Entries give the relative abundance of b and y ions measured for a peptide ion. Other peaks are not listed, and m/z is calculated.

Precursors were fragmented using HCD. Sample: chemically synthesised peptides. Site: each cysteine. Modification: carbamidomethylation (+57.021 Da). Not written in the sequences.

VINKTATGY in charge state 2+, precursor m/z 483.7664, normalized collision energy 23
867.457[12] <y8>
785.452[5] <b8>
754.373[100] <y7>
728.430[7] <b7>
640.330[5] <y6>
627.382[3] <b6>
512.235[2] <y5>
434.232[7] <y8^2+>
340.150[3] <y3>
327.203[3] <b3>
239.103[10] <y2>
213.160[31] <b2>
182.081[21] <y1>

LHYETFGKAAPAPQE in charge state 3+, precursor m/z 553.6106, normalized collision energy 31
1286.653[1] <b12>
1118.563[6] <b10>
1047.526[3] <b9>
976.489[2] <b8>
848.394[4] <b7>
791.372[5] <b6>
773.370[3] <y14^2+>
756.386[3] <b14^2+>
692.356[4] <b13^2+>
643.830[100] <b12^2+>
608.311[29] <b11^2+>
559.785[30] <b10^2+>
558.788[4] <y11^2+>
543.256[9] <b4>
541.262[2] <y5>
524.267[7] <b9^2+>
414.214[16] <b3>
373.172[46] <y3>
276.119[9] <y2>
251.150[64] <b2>
148.060[31] <y1>

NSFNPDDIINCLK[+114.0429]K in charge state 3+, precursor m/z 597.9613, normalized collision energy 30
1329.683[15] <y10>
1232.630[5] <y9>
1117.603[10] <y8>
1002.576[8] <y7>
903.384[15] <b8>
889.492[50] <y6>
839.417[4] <y13^2+>
795.901[3] <y12^2+>
790.300[18] <b7>
776.408[100] <y5>
722.367[19] <y11^2+>
665.345[94] <y10^2+>
662.365[29] <y4>
616.819[4] <y9^2+>
502.335[18] <y3>
463.194[16] <b4>
445.250[6] <y6^2+>
389.251[23] <y2>
388.708[10] <y5^2+>
349.151[19] <b3>
331.686[3] <y4^2+>
202.082[30] <b2>
147.113[21] <y1>

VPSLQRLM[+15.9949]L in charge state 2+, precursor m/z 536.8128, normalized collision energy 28
973.550[9] <y8>
876.497[25] <y7>
794.488[1] <b7>
789.465[7] <y6>
676.381[9] <y5>
548.323[3] <y4>
487.279[100] <y8^2+>
471.266[4] <b8^2+>
284.160[2] <b3>
279.137[2] <y2>
197.128[6] <b2>